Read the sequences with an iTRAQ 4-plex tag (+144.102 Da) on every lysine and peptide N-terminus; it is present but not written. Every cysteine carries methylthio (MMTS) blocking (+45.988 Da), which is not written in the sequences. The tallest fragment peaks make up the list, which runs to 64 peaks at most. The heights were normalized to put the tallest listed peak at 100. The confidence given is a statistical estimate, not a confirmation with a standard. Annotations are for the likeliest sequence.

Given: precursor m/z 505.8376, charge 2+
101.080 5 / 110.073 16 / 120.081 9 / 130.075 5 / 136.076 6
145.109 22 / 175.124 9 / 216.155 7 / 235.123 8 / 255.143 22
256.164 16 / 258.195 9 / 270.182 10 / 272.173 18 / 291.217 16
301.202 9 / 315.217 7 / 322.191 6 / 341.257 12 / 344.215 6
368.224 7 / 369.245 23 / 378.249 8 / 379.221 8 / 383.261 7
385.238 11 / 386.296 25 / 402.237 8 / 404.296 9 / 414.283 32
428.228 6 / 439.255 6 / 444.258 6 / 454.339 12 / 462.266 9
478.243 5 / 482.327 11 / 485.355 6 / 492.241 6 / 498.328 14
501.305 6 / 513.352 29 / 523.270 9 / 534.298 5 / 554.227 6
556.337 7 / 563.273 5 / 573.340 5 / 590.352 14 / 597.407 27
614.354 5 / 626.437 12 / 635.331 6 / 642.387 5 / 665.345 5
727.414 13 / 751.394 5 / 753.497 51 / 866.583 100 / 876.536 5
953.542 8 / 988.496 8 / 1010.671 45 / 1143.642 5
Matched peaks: 272.173 y2+ +PR; 597.407 y5+ +VIL; 753.497 y7+ +GV; 258.195 b1+ +L; 315.217 b2+ +G; 414.283 b3+ +V; 513.352 b4+ +V; 626.437 b5+ +I; 255.143 y2-NH3+; 368.224 y3-NH3+; 386.296 a3+; 485.355 a4+; 256.164 internal-GVV; 145.109 whole tag
Leading candidate: LGVVILPR
Confidence: confident
Chemical formula: C45[13C]3H87N12[15N]O10; Error: -16.2 ppm; Bond coverage: 6 of 7; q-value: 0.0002; Order not fixed by the main ion series: P7-R8

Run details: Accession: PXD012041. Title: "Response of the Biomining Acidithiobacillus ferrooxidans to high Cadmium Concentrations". Taxon: Acidithiobacillus ferrooxidans ATCC 53993. Recorded for this sample: strain: ATCC 53993; material: cells; itraq mix: control (114), adapted to 100 mM CdSO4 (115), 60 min shock in 75 mM CdSO4 (116). For digestion, trypsin was used. The instrument was TripleTOF 5600.